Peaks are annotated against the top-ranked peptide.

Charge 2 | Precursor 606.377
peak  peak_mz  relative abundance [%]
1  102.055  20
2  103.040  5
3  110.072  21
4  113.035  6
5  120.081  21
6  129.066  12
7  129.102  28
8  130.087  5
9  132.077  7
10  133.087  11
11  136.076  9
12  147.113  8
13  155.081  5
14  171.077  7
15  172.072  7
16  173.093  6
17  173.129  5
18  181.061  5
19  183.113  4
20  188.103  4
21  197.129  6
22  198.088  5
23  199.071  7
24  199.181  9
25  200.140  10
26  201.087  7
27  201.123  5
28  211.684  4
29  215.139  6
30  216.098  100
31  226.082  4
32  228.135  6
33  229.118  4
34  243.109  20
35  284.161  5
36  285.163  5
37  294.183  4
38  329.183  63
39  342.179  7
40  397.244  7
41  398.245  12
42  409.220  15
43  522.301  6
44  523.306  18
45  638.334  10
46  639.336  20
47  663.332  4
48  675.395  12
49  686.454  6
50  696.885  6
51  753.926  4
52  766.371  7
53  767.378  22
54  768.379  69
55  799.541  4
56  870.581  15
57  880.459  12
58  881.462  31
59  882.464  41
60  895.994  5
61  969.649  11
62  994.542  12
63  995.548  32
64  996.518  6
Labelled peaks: 686.454: y6; 799.541: y7; 870.581: y8; 969.649: y9; 243.109: b2; 342.179: b3; 226.082: b2-NH3
Best match: NQVAIALTLLR
Assignment confidence: 0.90
Chemical formula: C54H98N16O15
Calculated monoisotopic mass: 1210.7398 Da
Share of listed intensity explained: 8%
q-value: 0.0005
Organism: Bacillus subtilis
Observed mass: 1210.739 Da
Order not shown by the fragments: N1-Q2, A6-R11

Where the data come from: organism=Bacillus subtilis subsp. subtilis str. 168. Digestion was done with trypsin. Mass spectrometer: Q Exactive.